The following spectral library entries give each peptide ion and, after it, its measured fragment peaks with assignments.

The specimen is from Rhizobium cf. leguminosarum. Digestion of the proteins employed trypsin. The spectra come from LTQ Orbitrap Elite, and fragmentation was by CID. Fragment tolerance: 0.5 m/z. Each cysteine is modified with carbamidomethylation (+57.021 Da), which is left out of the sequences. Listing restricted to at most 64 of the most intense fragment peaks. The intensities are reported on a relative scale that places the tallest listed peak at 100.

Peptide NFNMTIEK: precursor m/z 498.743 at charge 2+
735.3  100 [y6];
490.1  60;
489.7  36 [precursor-H2O^2+];
233.9  35 [a2];
261.9  30 [b2];
736.3  26 [y6 isotope];
892.3  26;
406.6  24;
527.2  23;
481.1  19;
489.2  18 [b4-H2O];
482.1  18;
481.6  17;
621.2  16 [y5];
812.4  15;
470.2  14;
893.4  14;
783.3  13;
441.6  12 [y7^2+];
255.0  12;
353.1  11;
442.1  11;
600.2  10;
376.1  10 [b3];
480.0  10;
216.9  10;
185.0  8;
212.9  8;
622.3  8 [y5 isotope];
528.2  7;
782.2  7;
359.1  7 [b3-NH3];
407.0  7;
784.3  6;
288.9  6;
276.0  6 [y2];
375.1  6;
718.3  5 [y6-NH3];
723.3  5;
234.9  5;
471.1  5;
325.1  5;
713.3  5;
284.1  4;
472.5  4;
788.3  4;
670.2  4;
683.4  4;
281.9  4;
446.5  4;
174.8  4;
703.3  4 [b6-H2O];
850.3  4 [b7];
371.1  4 [y3-H2O];
436.6  4;
257.9  4 [y2-H2O];
618.3  4;
851.4  4;
212.0  4;
358.0  4 [b3-H2O];
368.1  4 [y6^2+];
833.3  4 [b7-NH3];
369.2  4;
280.0  4
Assignment confidence: 99%

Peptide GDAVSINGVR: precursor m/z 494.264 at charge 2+
645.3  100 [y6];
343.0  39 [b4];
646.2  28 [y6 isotope];
485.1  27 [precursor-H2O^2+];
445.1  19 [y4];
314.9  19;
243.9  18 [b3];
558.2  17 [y5];
296.9  16;
408.0  15 [y8^2+];
485.5  14;
744.4  10 [y7];
325.0  9 [b4-H2O];
525.2  8 [b6-H2O];
331.1  8 [y3];
745.2  7;
430.0  7 [b5];
543.1  6 [b6];
476.5  6;
298.0  6;
174.9  5 [y1];
408.5  5;
628.1  5;
813.2  4 [b9];
774.3  4;
477.0  4;
402.1  4 [a5];
244.8  3;
559.0  3 [y5 isotope];
273.9  3;
445.9  3;
657.2  3 [b7];
760.2  3;
373.0  3;
484.6  3;
459.2  3;
482.4  3;
372.6  3 [y7^2+];
476.1  3;
503.2  2;
795.2  2 [b9-H2O];
815.4  2 [y8];
775.2  2;
795.4  2;
387.6  2;
426.0  2;
462.6  2;
796.3  2;
344.0  2;
642.0  2;
539.8  2;
257.8  2;
627.3  2;
218.8  2;
172.9  2;
332.0  2;
574.2  2;
714.3  2;
409.0  2;
759.5  2;
463.2  2;
544.2  2 [b6 isotope];
696.3  2;
508.1  2
Assignment confidence: 99%